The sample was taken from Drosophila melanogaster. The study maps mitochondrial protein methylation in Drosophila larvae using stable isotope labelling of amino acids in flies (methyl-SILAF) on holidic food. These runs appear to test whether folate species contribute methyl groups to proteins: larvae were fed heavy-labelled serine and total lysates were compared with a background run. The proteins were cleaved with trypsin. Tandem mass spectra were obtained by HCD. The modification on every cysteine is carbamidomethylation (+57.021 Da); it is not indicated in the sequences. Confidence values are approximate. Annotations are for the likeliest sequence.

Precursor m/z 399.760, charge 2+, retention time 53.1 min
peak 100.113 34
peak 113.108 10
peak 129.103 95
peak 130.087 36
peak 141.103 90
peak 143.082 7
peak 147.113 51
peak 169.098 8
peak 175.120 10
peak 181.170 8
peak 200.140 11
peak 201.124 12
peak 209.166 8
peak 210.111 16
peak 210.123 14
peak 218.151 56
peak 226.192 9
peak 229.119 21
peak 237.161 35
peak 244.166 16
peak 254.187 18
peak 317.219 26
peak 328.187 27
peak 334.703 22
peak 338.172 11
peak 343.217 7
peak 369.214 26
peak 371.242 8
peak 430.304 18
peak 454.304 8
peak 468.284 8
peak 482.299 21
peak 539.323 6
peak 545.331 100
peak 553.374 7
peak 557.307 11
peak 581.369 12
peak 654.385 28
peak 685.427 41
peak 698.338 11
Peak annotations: y1 +K at 147.11, y2 +A at 218.15, y6 at 685.43, y6(2+) at 343.22, b5 at 581.37, y1-H2O at 129.10, y1-NH3 at 130.09, y2-H2O at 200.14, y2-NH3 at 201.12, y6-NH3(2+) at 334.70, a5 at 553.37, internal-PKLE at 468.28, internal-PKLEA at 539.32
Leading candidate: LPKLEAK, probability 55%